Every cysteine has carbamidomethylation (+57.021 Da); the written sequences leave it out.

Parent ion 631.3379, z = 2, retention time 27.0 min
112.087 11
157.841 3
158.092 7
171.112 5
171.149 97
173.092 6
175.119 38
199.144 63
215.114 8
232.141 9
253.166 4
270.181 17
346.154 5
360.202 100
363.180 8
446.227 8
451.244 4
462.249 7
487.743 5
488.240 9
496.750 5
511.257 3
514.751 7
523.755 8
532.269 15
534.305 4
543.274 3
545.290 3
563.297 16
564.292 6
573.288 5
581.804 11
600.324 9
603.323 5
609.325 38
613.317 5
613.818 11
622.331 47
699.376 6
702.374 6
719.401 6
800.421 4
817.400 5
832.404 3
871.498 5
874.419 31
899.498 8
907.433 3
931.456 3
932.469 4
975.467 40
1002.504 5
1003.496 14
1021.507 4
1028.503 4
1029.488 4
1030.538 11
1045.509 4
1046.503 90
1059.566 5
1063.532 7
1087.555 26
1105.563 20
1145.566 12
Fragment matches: 175.119 (y1 +R) | 232.141 (y2 +G) | 363.180 (y3 +M) | 462.249 (y4 +V) | 563.297 (y5 +T) | 719.401 (y6 +R) | 360.202 (y6(2+)) | 446.227 (y8(2+) +GD) | 496.750 (y9(2+) +T) | 1063.532 (y10 +A) | 532.269 (y10(2+)) | 581.804 (y11(2+) +V) | 199.144 (b2 +VV) | 270.181 (b3 +A) | 543.274 (b6 +TGD) | 699.376 (b7 +R) | 800.421 (b8 +T) | 899.498 (b9 +V) | 1030.538 (b10 +M) | 1087.555 (b11 +G) | 158.092 (y1-17) | 215.114 (y2-17) | 346.154 (y3-17) | 545.290 (y5-18) | 702.374 (y6-17) | 817.400 (y7-17) | 874.419 (y8-17) | 975.467 (y9-17) | 487.743 (y9-18(2+)) | 488.240 (y9-17(2+)) | 1046.503 (y10-17) | 523.755 (y10-17(2+)) | 1145.566 (y11-17) | 573.288 (y11-17(2+)) | 171.149 (a2) | 871.498 (a9) | 1059.566 (a11) | 622.331 (precursor-18(2+)) | 171.112 (int VA) | 173.092 (int AT) | 112.087 (immonium R-17)
Peptide call: VVATGDRTVMGR [very high, 99%]
Mods: none
Formula: C51H92N18O17S
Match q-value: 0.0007
Neutral mass: 1260.661 Da
Specificity: one end was not made by the enzyme
Order not fixed by the main ion series: G5-D6

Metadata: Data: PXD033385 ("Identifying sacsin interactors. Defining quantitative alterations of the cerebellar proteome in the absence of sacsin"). The study covers Homo sapiens and Mus musculus. The protease here was trypsin. Fragmentation type: HCD.